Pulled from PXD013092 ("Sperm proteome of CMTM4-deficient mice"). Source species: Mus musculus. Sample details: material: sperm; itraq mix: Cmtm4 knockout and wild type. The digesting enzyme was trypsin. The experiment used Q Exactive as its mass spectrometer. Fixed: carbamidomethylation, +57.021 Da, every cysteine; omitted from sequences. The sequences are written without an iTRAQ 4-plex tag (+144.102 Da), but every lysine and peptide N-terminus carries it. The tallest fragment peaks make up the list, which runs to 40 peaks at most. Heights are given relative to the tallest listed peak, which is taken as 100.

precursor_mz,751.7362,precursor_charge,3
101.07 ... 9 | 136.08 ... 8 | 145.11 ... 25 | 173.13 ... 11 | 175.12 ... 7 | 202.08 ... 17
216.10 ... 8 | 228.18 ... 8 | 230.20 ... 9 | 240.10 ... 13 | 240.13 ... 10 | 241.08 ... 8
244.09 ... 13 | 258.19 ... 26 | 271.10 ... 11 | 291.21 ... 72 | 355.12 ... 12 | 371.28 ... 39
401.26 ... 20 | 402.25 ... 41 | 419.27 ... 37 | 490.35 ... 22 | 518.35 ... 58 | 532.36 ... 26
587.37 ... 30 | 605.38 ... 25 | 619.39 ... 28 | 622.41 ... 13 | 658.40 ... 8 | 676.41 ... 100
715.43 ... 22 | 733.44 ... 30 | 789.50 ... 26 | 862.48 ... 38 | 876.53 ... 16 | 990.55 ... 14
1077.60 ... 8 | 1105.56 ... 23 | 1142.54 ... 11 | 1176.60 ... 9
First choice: LLFSQEQDASNSLGSLQK, 0.99
PTMs: only the fixed ones | Theoretical neutral mass: 2252.1892 Da | Backbone bonds with an ion: 15 of 17 | From protein: Leucine rich repeat containing 37 (Lrrc37, A2A9H6) | Observed mass: 2252.187 Da
Peak assignments: {"101.07": "immonium Q", "145.11": "cleaved tag", "202.08": "SN internal", "216.10": "SQ internal", "230.20": "a1", "244.09": "QD internal", "258.19": "b1", "291.21": "y1", "371.28": "b2", "401.26": "y2-H2O", "402.25": "y2-NH3", "419.27": "y2", "490.35": "a3", "518.35": "b3", "532.36": "y3", "587.37": "b4-H2O", "605.38": "b4", "619.39": "y4", "658.40": "y5-H2O", "676.41": "y5", "715.43": "b5-H2O", "733.44": "b5", "789.50": "y6", "862.48": "b6", "876.53": "y7", "1077.60": "y9", "1105.56": "b8", "1176.60": "b9"}